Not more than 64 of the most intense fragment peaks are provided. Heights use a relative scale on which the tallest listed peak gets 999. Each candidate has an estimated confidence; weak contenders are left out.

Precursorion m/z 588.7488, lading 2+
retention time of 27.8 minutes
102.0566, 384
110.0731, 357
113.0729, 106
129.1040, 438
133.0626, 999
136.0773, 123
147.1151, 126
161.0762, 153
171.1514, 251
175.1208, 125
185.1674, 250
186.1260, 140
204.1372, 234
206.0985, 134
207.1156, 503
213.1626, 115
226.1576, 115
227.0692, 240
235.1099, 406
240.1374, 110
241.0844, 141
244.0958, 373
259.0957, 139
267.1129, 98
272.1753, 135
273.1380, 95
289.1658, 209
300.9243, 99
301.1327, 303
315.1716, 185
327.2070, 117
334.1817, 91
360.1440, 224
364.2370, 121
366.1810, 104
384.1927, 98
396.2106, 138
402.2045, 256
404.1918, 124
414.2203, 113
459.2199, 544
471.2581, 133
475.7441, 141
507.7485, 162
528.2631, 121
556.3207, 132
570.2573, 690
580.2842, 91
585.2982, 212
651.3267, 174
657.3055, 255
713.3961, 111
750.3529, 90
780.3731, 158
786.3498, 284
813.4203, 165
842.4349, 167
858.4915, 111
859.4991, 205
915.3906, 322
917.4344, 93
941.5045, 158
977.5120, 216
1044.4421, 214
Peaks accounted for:
y1 133.0626
b2 301.1327
b3 414.2203
b4 528.2631
b5 657.3055
b6 786.3498
b7 915.3906
b8 1044.4421
y2-18 244.0958
b3-18 396.2106
a2 273.1380
imm. E 102.0566
imm. H 110.0731
imm. Y 136.0773
Best candidate: HYLNEEEEN (0.99)
Error: +8.5 ppm | Matched intensity: 30% | Bond coverage: 7 of 8 | Organism: Leuconostoc gelidum | Measured neutral mass: 1175.483 Da

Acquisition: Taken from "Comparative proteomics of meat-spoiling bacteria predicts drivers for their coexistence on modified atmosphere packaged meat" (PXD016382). Sample conditions: material: bacterial cells; medium: meat simulation medium; time: exponential growth phase. Digestion protease: trypsin. Recorded with HCD fragmentation (instrument: Q Exactive HF-X).